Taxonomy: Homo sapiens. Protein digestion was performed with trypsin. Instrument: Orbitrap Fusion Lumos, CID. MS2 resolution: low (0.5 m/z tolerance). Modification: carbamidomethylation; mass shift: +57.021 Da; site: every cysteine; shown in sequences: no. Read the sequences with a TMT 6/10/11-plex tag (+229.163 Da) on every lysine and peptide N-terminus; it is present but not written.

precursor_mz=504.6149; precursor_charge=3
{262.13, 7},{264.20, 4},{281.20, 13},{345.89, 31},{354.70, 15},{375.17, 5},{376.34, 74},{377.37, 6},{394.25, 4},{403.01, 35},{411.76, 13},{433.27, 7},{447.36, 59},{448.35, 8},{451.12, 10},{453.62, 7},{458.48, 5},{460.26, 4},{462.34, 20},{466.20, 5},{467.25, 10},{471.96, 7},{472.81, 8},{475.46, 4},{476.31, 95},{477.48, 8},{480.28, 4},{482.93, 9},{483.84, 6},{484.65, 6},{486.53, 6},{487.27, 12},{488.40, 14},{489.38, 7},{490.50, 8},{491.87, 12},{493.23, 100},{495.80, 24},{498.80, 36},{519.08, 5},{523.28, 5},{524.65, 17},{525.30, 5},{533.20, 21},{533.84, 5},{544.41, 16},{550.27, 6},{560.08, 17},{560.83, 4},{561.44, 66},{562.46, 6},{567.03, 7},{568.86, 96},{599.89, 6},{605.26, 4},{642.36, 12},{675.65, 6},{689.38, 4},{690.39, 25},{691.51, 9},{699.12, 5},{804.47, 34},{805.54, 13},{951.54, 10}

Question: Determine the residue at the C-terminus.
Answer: K (lysine).

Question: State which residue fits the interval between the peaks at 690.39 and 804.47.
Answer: Measured gap 114.08 versus residue mass 114.04: a match to asparagine (N).

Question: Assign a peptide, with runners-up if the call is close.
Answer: {"AM(+15.99)IENFNAK": "99%"}

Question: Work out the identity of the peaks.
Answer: y3++ or b3++ = 281.20, b4++ = 345.89, y4++ = 354.70, y1 = 376.34, y1 isotope = 377.37, b5++ = 403.01, y5++ = 411.76, y2 = 447.36, b6-H2O++ or y6-H2O++ = 467.25, y6++ or b6++ = 476.31, parent-H2O+++ = 498.80, y7++ or b7++ = 533.20, y3-NH3 = 544.41, y3 = 561.44, y3 isotope = 562.46, b8++ = 568.86, b4 = 690.39, b4 isotope = 691.51, b5 = 804.47, b5 isotope = 805.54, y6 or b6 = 951.54

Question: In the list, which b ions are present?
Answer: b4, b5 and b8.

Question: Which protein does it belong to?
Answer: N-alpha-acetyltransferase 10 (NAA10, P41227), residues 97 to 105; the same sequence is also encoded elsewhere (other genes: 1).